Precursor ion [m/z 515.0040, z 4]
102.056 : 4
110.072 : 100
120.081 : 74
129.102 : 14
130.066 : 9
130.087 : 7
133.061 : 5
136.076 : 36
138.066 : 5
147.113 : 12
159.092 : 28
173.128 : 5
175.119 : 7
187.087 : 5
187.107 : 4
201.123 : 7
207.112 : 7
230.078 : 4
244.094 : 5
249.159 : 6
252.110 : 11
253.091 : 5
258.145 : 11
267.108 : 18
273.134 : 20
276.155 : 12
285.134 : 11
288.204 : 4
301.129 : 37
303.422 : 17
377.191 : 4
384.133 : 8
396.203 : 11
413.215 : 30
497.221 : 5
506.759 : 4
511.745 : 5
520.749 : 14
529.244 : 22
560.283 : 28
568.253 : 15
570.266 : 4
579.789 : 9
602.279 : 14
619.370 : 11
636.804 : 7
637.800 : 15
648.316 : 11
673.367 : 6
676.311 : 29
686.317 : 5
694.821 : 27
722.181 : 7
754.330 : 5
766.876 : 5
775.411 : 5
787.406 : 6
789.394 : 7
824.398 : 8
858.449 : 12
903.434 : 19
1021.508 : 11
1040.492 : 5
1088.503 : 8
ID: HDMLAWVNDSLHLNYTK (near certain)
Modified residues: none
Monoisotopic mass: 2055.9836 Da
Precursor error: +1.6 ppm
Share of listed intensity explained: 28%
Bonds covered: 8 of 16
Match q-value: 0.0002
Protein: Microtubule-associated protein RP/EB family member 3 (MAPRE3, Q9UPY8)
Precursor neutral mass: 2055.987 Da
Interpreted peaks: immonium H at 110.072 | y1-H2O at 129.102 | y1-NH3 at 130.087 | immonium Y at 136.076 | y1 at 147.113 | immonium W at 159.092 | b2 at 253.091 | b3 at 384.133 | b4 at 497.221 | b5 at 568.253 | b6 at 754.330 | b13^2 at 766.876 | y6 at 775.411

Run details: Origin (species): Homo sapiens. Sample conditions: material: brain tissue; clinical group: idiopathic Parkinson's disease. The protease here was trypsin. Instrument: Q Exactive HF; fragmentation: HCD.